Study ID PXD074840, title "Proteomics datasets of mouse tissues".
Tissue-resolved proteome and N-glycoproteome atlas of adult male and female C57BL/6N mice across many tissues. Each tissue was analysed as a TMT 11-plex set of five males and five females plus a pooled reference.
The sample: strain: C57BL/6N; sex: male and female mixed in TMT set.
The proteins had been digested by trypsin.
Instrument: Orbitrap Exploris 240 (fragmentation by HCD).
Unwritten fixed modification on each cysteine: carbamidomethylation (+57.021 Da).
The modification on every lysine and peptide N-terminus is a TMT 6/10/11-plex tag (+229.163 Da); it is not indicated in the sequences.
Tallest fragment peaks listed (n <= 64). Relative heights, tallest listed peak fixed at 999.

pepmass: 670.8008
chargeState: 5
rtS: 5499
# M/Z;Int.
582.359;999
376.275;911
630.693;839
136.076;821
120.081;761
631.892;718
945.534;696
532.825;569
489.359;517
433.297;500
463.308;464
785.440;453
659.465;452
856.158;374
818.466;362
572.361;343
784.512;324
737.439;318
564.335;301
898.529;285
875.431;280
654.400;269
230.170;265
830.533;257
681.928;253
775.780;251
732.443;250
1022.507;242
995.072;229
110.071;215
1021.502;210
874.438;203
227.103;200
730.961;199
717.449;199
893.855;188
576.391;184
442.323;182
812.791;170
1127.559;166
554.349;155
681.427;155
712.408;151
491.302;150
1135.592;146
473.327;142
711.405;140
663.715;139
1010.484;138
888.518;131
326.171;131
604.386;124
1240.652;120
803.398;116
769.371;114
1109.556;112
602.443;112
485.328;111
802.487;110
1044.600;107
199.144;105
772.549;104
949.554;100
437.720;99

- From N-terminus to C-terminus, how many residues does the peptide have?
  27 residues long.

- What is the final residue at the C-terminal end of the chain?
  Lysine, symbol K.

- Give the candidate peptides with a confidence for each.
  {"ALASVLLQDHIRDLDVVVVSVAGAFRK": "99%"}

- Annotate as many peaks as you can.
  376.275 (y1), 532.825 (y8^2+), 582.359 (y9^2+), 631.892 (y10^2+), 681.427 (y11^2+), 730.961 (y12^2+), 737.439 (y18^3+), 775.780 (y19^3+), 818.466 (y20^3+), 856.158 (y21^3+), 893.855 (y22^3+), 485.328 (b3), 572.361 (b4), 784.512 (b6), 945.534 (b15^2+), 630.693 (b15^3+), 995.072 (b16^2+), 663.715 (b16^3+), 1044.600 (b17^2+), 554.349 (b4-H2O), 199.144 (int(VV)), 110.071 (immonium H), 120.081 (immonium F), 230.170 (tag ion), 681.928 (y11^2+ isotope)
Probably mixed in: SDLEEAFLYFMGK/3 at m/z 670.02, with 433.297 (y2), 564.335 (y3), 711.405 (y4), 803.398 (b5), 874.438 (b6), 1021.502 (b7)